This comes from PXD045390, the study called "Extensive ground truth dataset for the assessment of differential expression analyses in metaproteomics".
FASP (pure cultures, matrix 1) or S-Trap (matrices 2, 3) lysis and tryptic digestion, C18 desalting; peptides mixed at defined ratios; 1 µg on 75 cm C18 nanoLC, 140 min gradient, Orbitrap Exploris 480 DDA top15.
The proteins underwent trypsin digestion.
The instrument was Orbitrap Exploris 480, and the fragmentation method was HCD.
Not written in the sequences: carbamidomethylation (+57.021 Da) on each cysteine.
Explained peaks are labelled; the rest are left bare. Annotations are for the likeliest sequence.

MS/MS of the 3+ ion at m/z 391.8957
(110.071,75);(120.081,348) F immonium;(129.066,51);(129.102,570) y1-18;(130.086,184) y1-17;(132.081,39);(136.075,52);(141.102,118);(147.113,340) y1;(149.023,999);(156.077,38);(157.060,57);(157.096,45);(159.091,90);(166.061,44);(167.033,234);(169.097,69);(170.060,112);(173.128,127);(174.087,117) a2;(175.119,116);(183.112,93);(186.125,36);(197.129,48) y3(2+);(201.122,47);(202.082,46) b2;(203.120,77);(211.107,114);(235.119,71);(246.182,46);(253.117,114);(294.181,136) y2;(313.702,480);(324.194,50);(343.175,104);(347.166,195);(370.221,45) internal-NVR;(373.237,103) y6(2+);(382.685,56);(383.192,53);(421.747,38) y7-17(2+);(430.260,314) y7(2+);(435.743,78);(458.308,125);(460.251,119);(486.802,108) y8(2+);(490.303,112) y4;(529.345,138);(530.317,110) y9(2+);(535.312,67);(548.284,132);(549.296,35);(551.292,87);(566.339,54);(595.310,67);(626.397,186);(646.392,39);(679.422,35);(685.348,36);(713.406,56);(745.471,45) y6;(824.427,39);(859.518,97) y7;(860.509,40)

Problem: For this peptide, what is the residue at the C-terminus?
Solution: Lysine (K).

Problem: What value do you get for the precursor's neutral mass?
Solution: 1172.665 Da; that is (m/z − 1.00728) times 3.

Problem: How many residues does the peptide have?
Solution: The peptide has 10 residues.

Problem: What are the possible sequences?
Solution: NSLNVRPVFK
Reliability: 99%

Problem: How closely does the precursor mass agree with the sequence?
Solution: That is an error of -1.1 ppm, since the calculated m/z is 391.8961.